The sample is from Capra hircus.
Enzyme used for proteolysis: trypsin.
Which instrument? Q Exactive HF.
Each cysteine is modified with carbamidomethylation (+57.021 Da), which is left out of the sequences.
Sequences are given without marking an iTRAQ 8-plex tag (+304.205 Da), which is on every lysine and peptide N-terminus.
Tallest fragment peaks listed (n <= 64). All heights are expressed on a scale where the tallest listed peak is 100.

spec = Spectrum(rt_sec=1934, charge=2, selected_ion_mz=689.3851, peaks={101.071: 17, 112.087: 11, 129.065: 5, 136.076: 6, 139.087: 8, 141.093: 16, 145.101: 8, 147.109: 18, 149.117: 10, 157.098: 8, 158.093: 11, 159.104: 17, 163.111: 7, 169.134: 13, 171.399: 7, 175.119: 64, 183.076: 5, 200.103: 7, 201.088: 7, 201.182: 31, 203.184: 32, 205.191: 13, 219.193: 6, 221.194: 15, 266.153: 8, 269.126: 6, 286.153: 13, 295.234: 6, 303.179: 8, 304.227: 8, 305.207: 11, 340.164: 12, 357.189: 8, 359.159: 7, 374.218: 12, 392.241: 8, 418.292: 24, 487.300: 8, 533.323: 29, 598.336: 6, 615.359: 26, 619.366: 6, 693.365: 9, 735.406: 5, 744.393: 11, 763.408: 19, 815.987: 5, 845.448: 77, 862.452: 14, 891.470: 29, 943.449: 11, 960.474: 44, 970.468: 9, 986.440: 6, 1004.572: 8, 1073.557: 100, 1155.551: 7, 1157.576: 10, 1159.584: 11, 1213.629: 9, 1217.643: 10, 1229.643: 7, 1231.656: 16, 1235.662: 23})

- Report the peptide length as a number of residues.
  Length: 9 residues.

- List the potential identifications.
  LDTEQLAQR
Confidence: 99%
Lower-ranked matches: none

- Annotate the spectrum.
  immonium Q (101.071) | immonium R-NH3 (112.087) | y1-NH3 (158.093) | y1 (175.119) | internal-AQ (200.103) | y2-NH3 (286.153) | y2 (303.179) | y3-NH3 (357.189) | y3 (374.218) | b1 (418.292) | y4 (487.300) | b2 (533.323) | y5-NH3 (598.336) | y5 (615.359) | y6 (744.393) | b4 (763.408) | y7 (845.448) | b5 (891.470) | y8-NH3 (943.449) | y8 (960.474) | b6 (1004.572)

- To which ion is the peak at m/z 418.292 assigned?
  The peak at m/z 418.292 is the ion b1, which here means the first residue (L), charge 1+.